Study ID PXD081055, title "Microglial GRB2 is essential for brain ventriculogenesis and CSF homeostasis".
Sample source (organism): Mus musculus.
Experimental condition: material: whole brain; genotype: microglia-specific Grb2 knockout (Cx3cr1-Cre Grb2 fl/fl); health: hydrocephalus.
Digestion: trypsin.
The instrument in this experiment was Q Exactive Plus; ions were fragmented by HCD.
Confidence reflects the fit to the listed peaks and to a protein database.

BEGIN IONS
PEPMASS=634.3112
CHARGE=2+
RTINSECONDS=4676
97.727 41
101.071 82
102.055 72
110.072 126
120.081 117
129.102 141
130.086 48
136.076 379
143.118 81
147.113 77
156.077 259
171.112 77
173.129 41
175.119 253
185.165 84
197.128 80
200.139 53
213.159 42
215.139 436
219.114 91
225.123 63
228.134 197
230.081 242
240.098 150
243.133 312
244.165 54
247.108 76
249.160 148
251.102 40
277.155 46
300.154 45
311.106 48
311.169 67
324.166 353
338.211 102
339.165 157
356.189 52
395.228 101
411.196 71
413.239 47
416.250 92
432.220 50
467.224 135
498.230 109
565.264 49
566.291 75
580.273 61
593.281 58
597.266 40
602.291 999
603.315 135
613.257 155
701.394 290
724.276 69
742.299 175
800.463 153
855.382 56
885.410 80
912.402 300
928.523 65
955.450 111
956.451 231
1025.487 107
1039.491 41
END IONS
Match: ELLGLEDSSPAH
Conf.: high
Chemical formula: C54H86N14O21; Calculated monoisotopic mass: 1266.6092 Da; Explained intensity: 32%; Bond coverage: 9 of 11; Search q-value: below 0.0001
Fragment matches: a2 at 215.139, y3 at 324.166, b2 at 243.133, y9 at 912.402, y1 at 156.077, y7 at 742.299, y6 at 613.257, imm H at 110.072, y5 at 498.230, y10 at 1025.487, b4-H2O at 395.228, a1 at 102.055, y4 at 411.196, b2-H2O at 225.123, y8 at 855.382, b4 at 413.239, int(GLE) at 300.154